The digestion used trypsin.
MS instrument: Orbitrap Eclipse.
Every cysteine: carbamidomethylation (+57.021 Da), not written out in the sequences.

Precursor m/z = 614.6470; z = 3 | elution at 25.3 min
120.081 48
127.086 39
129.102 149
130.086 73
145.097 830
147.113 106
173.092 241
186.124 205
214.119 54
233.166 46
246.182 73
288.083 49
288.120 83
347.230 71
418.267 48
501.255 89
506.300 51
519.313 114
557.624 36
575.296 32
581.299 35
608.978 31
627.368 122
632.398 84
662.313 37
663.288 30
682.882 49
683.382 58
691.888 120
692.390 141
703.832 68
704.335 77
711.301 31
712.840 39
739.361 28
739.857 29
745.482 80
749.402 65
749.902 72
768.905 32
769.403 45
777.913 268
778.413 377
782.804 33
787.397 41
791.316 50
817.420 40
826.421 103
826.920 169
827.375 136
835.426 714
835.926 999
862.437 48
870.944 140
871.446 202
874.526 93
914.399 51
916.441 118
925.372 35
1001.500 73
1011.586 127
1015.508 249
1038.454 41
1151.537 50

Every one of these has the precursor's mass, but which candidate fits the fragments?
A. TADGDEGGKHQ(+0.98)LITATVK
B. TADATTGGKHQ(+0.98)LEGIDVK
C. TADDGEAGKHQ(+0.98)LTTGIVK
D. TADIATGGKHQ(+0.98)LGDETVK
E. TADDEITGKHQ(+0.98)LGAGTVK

TADGDEGGKHQ(+0.98)LITATVK, listed as A. The b and y ion matches total 20 for A, 7 for B, 9 for C, 8 for D and 8 for E.

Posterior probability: 0.99
Assigned peaks: y1-H2O+ (129.102) | y1-NH3+ (130.086) | a2+ (145.097) | y1+ (147.113) | b2+ (173.092) | int GK (186.124) | y2+ (246.182) | int DGD (288.083) | b3+ (288.120) | y3+ (347.230) | y4+ (418.267) | y9++ (506.300) | y5+ (519.313) | parent-NH3+++ (608.978) | y12++ (627.368) | y6+ (632.398) | b13++ (662.313) | y13-H2O++ (682.882) | y13-H2O++ iso1 (683.382) | y13++ (691.888) | y13++ iso1 (692.390) | b14-H2O++ (703.832) | b14-H2O++ iso1 (704.335) | b14++ (712.840) | y7+ (745.482) | y14++ (749.402) | y14++ iso1 (749.902) | y15-H2O++ (768.905) | y15-NH3++ (769.403) | y15++ (777.913) | y15++ iso1 (778.413) | y16-H2O++ (826.421) | y16-NH3++ (826.920) | y16++ (835.426) | y16++ iso1 (835.926) | y17-NH3++ (862.437) | y17++ (870.944) | y17++ iso1 (871.446) | y8+ (874.526) | y9+ (1011.586)